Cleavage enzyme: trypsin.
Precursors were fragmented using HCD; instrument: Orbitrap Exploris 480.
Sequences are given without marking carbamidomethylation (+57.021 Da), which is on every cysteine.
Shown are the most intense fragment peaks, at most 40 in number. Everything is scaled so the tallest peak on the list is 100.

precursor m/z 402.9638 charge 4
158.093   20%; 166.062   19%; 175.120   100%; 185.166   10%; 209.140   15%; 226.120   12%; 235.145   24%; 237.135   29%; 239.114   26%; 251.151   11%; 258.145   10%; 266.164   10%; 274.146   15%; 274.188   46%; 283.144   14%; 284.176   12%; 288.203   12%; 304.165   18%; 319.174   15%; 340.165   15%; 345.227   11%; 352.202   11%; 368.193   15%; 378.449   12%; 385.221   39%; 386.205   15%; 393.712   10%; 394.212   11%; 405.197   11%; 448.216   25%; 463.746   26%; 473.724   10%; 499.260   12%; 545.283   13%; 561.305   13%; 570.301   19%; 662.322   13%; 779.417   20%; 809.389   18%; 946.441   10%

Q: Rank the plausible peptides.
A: LKNAHVHFDDKER
Est. probability: 99%

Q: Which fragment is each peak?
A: {"y1-17": 158.093, "y1": 175.120, "y4^2+": 274.146, "y2": 304.165, "y6^2+": 405.197, "y7^2+": 473.724, "y12^3+": 499.260, "y5": 662.322, "y6": 809.389, "y7": 946.441}

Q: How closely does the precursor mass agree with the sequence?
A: A theoretical m/z of 402.9615 puts the error at +5.7 ppm.

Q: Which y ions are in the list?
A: y1, y2, y4, y5, y6, y7 and y12.

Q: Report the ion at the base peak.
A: It is y1 at m/z 175.120: the last residue (R), charge 1+.